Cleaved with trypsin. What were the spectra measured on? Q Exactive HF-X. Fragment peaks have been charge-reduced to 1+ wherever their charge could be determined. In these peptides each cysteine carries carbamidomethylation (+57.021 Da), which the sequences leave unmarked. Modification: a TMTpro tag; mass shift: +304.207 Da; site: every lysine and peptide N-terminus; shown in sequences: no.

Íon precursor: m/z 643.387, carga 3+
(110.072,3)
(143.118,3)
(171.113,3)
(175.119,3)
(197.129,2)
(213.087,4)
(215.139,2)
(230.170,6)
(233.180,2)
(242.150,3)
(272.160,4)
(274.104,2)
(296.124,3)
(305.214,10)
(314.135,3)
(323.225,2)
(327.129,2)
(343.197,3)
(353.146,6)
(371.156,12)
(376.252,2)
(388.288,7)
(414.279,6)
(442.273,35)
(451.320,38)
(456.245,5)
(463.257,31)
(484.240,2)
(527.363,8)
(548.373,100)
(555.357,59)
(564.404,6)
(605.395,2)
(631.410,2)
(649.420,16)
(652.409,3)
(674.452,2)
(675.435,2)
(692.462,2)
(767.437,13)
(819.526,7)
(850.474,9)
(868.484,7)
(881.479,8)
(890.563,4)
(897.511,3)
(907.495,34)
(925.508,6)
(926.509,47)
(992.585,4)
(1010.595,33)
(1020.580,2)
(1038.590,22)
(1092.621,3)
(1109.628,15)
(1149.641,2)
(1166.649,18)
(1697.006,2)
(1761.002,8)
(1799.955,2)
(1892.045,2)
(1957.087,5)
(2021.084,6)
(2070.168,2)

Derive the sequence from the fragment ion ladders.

Neutral precursor mass: 1927.139 Da, from m/z 643.387 at charge 3+.

y fragments, read from the C-terminus, starting with one water and one proton (19.018):
y1 451.320: +432.302 = K(+304.21)
y2 548.373: +97.053 = P
y3 649.420: +101.047 = T
y5 819.526: +170.106 = perhaps A + V, or G + L/I (order unknown)
y6 890.563: +71.037 = A
MH+ - last y ion: 1037.58 = an unresolved gap

From the N-terminus, the b series, with one proton (1.007) as its origin:
b1 442.273: +441.266 = H with the terminal +304.21
b2 555.357: +113.084 = L/I
b3 652.409: +97.052 = P
b4 767.437: +115.028 = D
b5 868.484: +101.047 = T
b6 925.508: +57.024 = G
b7 1038.590: +113.082 = L/I
b8 1109.628: +71.038 = A
b9 1166.649: +57.021 = G

The complement of y 649.420 lies 113.08 from b 1166.649: L/I

The matching sequence is HLPDTGIAGLTPK, which has a calculated mass of 1927.139 Da. Note that the steps do not separate L from I.

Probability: 0.99
Labelled peaks: 110.072 Imm-H, 143.118 internal GI-CO, 171.113 internal GI, 197.129 internal LT-H2O, 213.087 internal PD, 215.139 internal LT, 242.150 internal GIA, 272.160 internal TGI, 274.104 internal DTG, 296.124 internal PDT-H2O, 305.214 intact tag, 314.135 internal PDT, 343.197 internal TGIA, 371.156 internal PDTG, 414.279 a1, 442.273 b1, 451.320 y1, 463.257 b6++, 484.240 internal PDTGI, 527.363 a2, 548.373 y2, 555.357 b2, 631.410 y3-H2O, 649.420 y3, 652.409 b3, 767.437 b4, 819.526 y5, 850.474 b5-H2O, 868.484 b5, 890.563 y6, 897.511 a6, 907.495 b6-H2O, 925.508 b6, 1010.595 a7, 1020.580 b7-H2O, 1038.590 b7, 1109.628 b8, 1166.649 b9